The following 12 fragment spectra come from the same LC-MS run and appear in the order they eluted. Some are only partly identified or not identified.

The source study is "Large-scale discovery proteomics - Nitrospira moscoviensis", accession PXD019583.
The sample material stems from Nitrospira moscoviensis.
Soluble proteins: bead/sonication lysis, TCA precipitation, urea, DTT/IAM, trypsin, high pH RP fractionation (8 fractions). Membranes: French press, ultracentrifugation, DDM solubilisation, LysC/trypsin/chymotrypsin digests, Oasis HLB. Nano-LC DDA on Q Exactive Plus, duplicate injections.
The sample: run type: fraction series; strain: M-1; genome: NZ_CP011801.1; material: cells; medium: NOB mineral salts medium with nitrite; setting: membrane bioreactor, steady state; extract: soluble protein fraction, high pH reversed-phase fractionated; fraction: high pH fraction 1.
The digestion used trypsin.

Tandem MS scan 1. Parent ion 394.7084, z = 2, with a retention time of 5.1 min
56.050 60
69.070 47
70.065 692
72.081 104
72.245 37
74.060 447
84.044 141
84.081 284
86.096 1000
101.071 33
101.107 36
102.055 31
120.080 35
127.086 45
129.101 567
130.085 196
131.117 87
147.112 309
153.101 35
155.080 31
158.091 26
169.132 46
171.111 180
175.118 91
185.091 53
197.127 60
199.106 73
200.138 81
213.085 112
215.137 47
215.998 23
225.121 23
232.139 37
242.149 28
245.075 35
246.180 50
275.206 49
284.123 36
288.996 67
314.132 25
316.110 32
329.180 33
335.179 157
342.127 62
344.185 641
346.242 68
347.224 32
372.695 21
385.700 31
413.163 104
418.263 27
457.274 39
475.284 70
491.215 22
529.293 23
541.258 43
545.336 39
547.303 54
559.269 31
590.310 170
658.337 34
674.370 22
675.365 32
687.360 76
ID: TPDEAKK
Confidence in the match: very high
Mods: none
Species: Nitrospira moscoviensis
Residues whose order the peaks leave open: none
Identified fragments: immonium P (70.065) | a1 (74.060) | immonium E-H2O (84.044) | immonium K-NH3 (84.081) | immonium K (101.107) | immonium E (102.055) | y1-H2O (129.101) | y1-NH3 (130.085) | y1 (147.112) | a2 (171.111) | int PD-CO (185.091) | b2 (199.106) | int AK (200.138) | int PD (213.085) | int DE (245.075) | y2 (275.206) | b3 (314.132) | int DEA (316.110) | int EAK (329.180) | y6-H2O(2+) (335.179) | int PDE (342.127) | y6(2+) (344.185) | y3 (346.242) | precursor-H2O(2+) (385.700) | int PDEA (413.163) | y4-H2O (457.274) | y4 (475.284) | int PDEAK (541.258) | y5 (590.310) | y6 (687.360)

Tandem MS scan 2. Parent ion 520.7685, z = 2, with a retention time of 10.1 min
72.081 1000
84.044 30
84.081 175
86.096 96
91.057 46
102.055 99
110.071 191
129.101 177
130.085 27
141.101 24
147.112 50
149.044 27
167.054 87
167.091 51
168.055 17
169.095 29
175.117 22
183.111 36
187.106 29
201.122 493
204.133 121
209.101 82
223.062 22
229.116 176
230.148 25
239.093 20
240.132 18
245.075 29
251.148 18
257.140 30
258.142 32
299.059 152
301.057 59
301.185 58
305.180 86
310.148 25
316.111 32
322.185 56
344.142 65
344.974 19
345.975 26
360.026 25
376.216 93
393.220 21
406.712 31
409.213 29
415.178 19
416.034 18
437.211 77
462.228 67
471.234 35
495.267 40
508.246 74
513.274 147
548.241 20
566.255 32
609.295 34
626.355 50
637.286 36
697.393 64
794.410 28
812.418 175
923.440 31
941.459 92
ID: unassigned

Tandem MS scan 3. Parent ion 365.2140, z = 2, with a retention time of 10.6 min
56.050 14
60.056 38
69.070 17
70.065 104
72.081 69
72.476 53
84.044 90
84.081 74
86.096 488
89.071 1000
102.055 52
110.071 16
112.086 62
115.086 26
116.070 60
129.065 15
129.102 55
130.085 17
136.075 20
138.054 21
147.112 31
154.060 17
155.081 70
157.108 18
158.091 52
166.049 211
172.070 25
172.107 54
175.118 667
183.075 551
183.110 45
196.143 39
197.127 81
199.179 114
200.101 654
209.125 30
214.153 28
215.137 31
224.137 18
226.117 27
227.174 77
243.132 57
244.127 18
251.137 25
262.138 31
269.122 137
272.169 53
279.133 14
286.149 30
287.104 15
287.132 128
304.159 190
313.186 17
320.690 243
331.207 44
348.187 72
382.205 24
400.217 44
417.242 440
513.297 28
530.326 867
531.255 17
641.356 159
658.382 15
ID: no peptide assigned

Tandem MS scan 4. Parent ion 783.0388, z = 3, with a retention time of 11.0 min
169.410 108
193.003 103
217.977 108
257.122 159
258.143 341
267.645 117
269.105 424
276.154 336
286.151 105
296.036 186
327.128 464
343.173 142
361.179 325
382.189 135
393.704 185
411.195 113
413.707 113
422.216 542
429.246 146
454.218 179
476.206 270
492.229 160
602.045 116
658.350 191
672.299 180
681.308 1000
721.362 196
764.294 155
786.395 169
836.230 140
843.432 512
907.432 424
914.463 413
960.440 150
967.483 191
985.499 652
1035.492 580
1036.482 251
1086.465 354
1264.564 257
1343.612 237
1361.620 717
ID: KAASATGAQGAAPGGN[+0.9840]GAGETKTDEK isolated at M+1
Confidence in the match: high
Mods: deamidation on N16
Species: Nitrospira moscoviensis
Residues whose order the peaks leave open: K1-A5, T6-A8, G14-N16, G17-A18, G19-E20, T21-K22, T23-D24, E25-K26
Identified fragments: int GAQ (257.122) | y2-H2O (258.143) | y2 (276.154) | int PGGN[+0.9840] (327.128) | b9(2+) (393.704) | b10-NH3(2+) (413.707) | b10(2+) (422.216) | b5 (429.246) | y8(2+) (454.218) | y4 (492.229) | b8 (658.350) | y14-H2O(2+) (672.299) | y14(2+) (681.308) | y6 (721.362) | b9 (786.395) | b10 (843.432) | y8 (907.432) | b11 (914.463) | y9-H2O (960.440) | b12-H2O (967.483) | b12 (985.499) | y10 (1035.492) | y13 (1264.564) | y14-H2O (1343.612) | y14 (1361.620)

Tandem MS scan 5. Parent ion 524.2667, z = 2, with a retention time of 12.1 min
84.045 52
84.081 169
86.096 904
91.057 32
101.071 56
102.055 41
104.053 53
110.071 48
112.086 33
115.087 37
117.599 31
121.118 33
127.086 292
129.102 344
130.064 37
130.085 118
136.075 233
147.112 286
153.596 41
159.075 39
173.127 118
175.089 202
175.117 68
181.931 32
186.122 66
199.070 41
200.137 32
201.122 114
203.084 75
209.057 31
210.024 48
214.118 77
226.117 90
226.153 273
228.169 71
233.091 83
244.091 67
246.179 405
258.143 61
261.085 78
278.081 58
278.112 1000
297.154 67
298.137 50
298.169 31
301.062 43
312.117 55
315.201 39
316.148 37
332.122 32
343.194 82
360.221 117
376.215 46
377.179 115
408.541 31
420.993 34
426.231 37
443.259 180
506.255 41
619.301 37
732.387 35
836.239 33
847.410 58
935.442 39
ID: ISDINETQK
Confidence in the match: moderate
Identified fragments: immonium E-H2O (84.045) | immonium K-NH3 (84.081) | immonium L/I (86.096) | immonium Q (101.071) | immonium E (102.055) | y1-H2O (129.102) | y1-NH3 (130.085) | y1 (147.112) | a2 (173.127) | b2 (201.122) | y2-NH3 (258.143) | b3-H2O (298.137) | b3 (316.148) | y3 (376.215) | y5 (619.301) | y6 (732.387) | y7 (847.410)

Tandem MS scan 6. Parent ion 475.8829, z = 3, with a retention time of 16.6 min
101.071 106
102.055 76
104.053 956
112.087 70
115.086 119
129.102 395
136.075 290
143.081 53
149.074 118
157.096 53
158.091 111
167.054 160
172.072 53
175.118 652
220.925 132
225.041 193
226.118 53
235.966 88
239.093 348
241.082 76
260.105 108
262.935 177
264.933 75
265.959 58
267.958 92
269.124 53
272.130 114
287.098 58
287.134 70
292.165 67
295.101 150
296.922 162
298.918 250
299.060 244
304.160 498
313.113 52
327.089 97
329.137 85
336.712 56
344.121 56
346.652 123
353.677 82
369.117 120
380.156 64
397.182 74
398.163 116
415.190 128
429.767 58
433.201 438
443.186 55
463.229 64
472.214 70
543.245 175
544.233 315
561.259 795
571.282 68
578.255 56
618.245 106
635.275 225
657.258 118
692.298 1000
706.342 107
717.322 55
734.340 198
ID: YKGNN[+0.9840]GVMQEER
Confidence in the match: high
Lower-ranked matches: YKGN[+0.9840]NGVMQEER (very low)
Mods: deamidation on N5
Species: Nitrospira moscoviensis
Residues whose order the peaks leave open: Y1-K2, G3-N4
Identified fragments, taking the likeliest candidate: immonium Q (101.071) | immonium E (102.055) | immonium M (104.053) | immonium R-NH3 (112.087) | int GV-CO (129.102) | immonium Y (136.075) | int GV (157.096) | y1-NH3 (158.091) | int GN (172.072) | y1 (175.118) | int MQ (260.105) | y4-H2O(2+) (272.130) | int GNN[+0.9840] (287.098) | y2-NH3 (287.134) | b2 (292.165) | y2 (304.160) | y5(2+) (346.652) | y3-H2O (415.190) | y3 (433.201) | b4 (463.229) | y4-H2O (543.245) | y4-NH3 (544.233) | y4 (561.259) | b5 (578.255) | b6-NH3 (618.245) | b6 (635.275) | y5 (692.298) | b7-NH3 (717.322) | b7 (734.340)

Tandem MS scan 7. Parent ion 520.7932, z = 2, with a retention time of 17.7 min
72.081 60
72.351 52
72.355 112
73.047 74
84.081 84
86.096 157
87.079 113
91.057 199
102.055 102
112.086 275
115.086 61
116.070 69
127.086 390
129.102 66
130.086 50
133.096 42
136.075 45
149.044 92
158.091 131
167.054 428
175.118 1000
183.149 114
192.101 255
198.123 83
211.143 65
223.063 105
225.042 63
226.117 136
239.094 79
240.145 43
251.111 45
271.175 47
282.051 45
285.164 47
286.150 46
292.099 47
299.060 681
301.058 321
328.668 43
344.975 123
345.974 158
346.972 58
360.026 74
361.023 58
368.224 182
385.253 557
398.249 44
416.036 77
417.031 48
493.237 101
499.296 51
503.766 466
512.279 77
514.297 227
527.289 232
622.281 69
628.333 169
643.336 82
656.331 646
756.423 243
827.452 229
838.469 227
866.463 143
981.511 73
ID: [+57.0215]-RALEEPIR
Confidence in the match: high
Mods: carbamidomethylation on the N-terminus
Species: Nitrospira moscoviensis
Residues whose order the peaks leave open: P6-I7
Identified fragments: immonium L/I (86.096) | immonium E (102.055) | immonium R-NH3 (112.086) | y1-NH3 (158.091) | y1 (175.118) | y2-NH3 (271.175) | b2 (285.164) | b5(2+) (328.668) | y3-NH3 (368.224) | y3 (385.253) | b3 (398.249) | a4 (499.296) | precursor-NH3(2+) (512.279) | y4 (514.297) | b4 (527.289) | a5 (628.333) | y5 (643.336) | b5 (656.331) | y6 (756.423) | y7 (827.452) | a7 (838.469) | b7 (866.463)

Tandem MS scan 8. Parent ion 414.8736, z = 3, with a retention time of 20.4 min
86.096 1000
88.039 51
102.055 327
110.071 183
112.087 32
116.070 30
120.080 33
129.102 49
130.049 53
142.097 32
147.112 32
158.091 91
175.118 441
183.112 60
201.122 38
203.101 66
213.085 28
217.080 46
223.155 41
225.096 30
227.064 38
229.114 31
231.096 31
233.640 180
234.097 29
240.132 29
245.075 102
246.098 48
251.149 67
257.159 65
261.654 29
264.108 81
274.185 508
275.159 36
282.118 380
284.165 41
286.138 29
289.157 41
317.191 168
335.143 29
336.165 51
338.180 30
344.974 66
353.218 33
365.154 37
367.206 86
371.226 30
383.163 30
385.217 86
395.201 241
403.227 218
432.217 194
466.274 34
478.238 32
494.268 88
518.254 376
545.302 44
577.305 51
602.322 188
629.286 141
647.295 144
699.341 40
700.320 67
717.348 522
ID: GSHLVTEDEVR isolated at M+1
Confidence in the match: very high
Mods: none
Species: Nitrospira moscoviensis
Residues whose order the peaks leave open: G1-H3
Identified fragments: immonium L/I (86.096) | immonium D (88.039) | immonium E (102.055) | immonium H (110.071) | immonium R-NH3 (112.087) | y1-NH3 (158.091) | y1 (175.118) | int VT-H2O (183.112) | int VT (201.122) | int TE-CO (203.101) | int TE-H2O (213.085) | int ED-CO (217.080) | int HL-CO (223.155) | int SH (225.096) | int ED-H2O (227.064) | int TE (231.096) | int ED (245.075) | int HL (251.149) | y2-NH3 (257.159) | b3-H2O (264.108) | y2 (274.185) | b3 (282.118) | b6-H2O(2+) (289.157) | int SHL (338.180) | a4 (367.206) | y3-H2O (385.217) | b4 (395.201) | y3 (403.227) | a5 (466.274) | b5 (494.268) | y4 (518.254) | b6-H2O (577.305) | y5-H2O (629.286) | y5 (647.295)

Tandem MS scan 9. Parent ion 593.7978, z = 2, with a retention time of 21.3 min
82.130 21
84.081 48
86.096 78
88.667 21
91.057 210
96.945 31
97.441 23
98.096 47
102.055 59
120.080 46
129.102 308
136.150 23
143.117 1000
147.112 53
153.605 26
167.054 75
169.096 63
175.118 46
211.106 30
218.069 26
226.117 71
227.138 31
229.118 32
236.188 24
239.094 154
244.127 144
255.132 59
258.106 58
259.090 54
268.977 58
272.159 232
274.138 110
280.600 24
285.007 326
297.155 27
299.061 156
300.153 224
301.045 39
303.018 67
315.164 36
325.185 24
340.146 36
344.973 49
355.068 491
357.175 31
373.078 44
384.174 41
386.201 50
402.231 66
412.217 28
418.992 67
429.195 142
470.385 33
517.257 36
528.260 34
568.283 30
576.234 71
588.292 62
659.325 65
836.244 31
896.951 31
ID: [+57.0215]-IEEVAADKPAS
Confidence in the match: moderate
Lower-ranked matches: IE[+57.0215]EVAADKPAS (very low)
Identified fragments, taking the likeliest candidate: immonium K-NH3 (84.081) | immonium L/I (86.096) | immonium E (102.055) | a1 (143.117) | int AAD (258.106) | a2 (272.159) | y3 (274.138) | b2 (300.153) | int ADK (315.164) | int VAAD (357.175) | int AADK (386.201) | y4 (402.231) | int ADKP (412.217) | b3 (429.195) | y5 (517.257) | b4 (528.260) | y6 (588.292) | y7 (659.325)

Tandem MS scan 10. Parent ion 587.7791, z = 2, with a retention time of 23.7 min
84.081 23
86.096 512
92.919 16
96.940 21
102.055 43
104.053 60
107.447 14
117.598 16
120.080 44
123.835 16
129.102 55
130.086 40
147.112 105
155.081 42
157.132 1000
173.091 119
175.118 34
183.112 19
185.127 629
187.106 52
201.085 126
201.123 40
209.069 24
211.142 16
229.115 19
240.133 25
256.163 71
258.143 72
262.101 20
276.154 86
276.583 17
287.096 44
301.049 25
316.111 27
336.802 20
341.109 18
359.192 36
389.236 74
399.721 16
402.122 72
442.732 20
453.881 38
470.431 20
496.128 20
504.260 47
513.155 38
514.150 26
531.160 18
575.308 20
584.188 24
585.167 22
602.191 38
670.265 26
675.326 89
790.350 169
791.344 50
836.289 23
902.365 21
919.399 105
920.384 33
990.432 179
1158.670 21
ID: ALAEN[+0.9840]GNDIEK
Confidence in the match: very high
Mods: deamidation on N5
Species: Nitrospira moscoviensis
Residues whose order the peaks leave open: A1-L2, G6-N7
Identified fragments: immonium K-NH3 (84.081) | immonium L/I (86.096) | immonium E (102.055) | y1-H2O (129.102) | y1-NH3 (130.086) | y1 (147.112) | a2 (157.132) | int AE-CO (173.091) | b2 (185.127) | int AE (201.085) | int DI-CO (201.123) | int DI (229.115) | b3 (256.163) | y2-H2O (258.143) | y2 (276.154) | int N[+0.9840]GN (287.096) | int AEN[+0.9840] (316.111) | y3 (389.236) | int N[+0.9840]GND (402.122) | y4 (504.260) | y6 (675.326) | y7 (790.350) | y8-NH3 (902.365) | y8 (919.399) | y9 (990.432)

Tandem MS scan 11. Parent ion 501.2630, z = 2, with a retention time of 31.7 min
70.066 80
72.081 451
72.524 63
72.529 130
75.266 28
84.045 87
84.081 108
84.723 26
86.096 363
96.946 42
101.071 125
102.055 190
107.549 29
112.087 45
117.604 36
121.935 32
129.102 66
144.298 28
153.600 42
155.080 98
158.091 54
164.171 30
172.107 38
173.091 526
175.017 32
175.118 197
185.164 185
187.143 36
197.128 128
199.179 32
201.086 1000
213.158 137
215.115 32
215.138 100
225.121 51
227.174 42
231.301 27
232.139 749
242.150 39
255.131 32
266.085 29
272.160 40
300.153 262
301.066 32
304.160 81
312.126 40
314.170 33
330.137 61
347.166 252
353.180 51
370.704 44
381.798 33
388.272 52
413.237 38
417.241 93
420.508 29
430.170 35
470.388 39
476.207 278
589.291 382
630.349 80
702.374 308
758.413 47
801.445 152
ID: AEVLLEN[+0.9840]GR
Confidence in the match: very high
Mods: deamidation on N7
Species: Nitrospira moscoviensis
Residues whose order the peaks leave open: A1-E2
Identified fragments: immonium V (72.081) | immonium E-H2O (84.045) | immonium L/I (86.096) | immonium E (102.055) | immonium R-NH3 (112.087) | y1-NH3 (158.091) | a2 (173.091) | y1 (175.118) | int VL-CO (185.164) | int LL-CO (199.179) | b2 (201.086) | int VL (213.158) | y2-NH3 (215.115) | int LL (227.174) | y2 (232.139) | a3 (272.160) | b3 (300.153) | y3-NH3 (330.137) | y3 (347.166) | b4 (413.237) | y4 (476.207) | y5 (589.291) | y6 (702.374) | y7 (801.445)

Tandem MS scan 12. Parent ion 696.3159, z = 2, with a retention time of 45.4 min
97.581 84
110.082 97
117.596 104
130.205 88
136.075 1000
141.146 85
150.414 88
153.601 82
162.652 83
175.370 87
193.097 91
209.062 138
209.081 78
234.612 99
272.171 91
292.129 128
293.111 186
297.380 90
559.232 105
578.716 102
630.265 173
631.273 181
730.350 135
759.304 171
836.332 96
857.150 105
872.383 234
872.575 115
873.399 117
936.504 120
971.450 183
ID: AGYEVLEAEN[-17.0265]GEK
Confidence in the match: moderate
Identified fragments: immonium Y (136.075) | b3 (292.129) | int YE (293.111) | y5 (559.232) | y6 (630.265) | y7 (759.304) | y8 (872.383) | y9 (971.450)